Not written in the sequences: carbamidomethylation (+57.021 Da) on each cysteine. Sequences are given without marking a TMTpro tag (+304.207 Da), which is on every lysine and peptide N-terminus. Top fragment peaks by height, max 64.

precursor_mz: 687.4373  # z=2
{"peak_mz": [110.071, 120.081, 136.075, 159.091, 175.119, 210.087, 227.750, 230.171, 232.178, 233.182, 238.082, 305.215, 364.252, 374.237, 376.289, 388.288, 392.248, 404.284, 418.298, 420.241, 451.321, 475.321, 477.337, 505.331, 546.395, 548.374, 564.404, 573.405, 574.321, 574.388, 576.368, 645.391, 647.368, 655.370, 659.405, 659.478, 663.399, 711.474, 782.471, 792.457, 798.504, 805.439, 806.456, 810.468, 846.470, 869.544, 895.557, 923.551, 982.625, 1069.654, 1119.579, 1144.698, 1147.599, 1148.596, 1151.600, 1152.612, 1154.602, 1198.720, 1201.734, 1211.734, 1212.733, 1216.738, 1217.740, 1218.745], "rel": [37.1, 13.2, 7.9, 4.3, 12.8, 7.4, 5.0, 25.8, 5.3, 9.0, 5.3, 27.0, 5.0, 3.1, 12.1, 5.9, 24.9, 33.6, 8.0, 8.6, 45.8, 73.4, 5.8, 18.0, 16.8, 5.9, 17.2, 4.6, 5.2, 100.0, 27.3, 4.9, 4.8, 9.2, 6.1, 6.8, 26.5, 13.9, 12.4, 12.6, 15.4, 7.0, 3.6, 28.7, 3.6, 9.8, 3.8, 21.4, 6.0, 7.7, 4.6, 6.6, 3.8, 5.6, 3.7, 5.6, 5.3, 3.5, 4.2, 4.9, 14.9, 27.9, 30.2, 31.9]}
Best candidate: SLASFLK (low); else SLASFIK (very low)
The sequence fits with Ile and with Leu.
Observed mass: 1372.860 Da
Explained peaks under the best match: F immonium (120.081); tag ion (305.215); a1 (364.252); b1 (392.248); y1 (451.321); a2 (477.337); b2 (505.331); y2-H2O (546.395); a3 (548.374); y2 (564.404); b3 (576.368); b4-H2O (645.391); b4 (663.399); y3 (711.474); a5 (782.471); b5-H2O (792.457); y4 (798.504); b5 (810.468); y5 (869.544); a6 (895.557); b6 (923.551); y6 (982.625)

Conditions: Organism(s): Homo sapiens. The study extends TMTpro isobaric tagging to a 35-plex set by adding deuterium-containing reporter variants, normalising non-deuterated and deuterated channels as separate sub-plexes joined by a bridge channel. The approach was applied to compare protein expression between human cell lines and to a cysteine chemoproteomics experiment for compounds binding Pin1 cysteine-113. Recorded for this sample: material: cells. The digesting enzyme was trypsin. Fragmentation by HCD.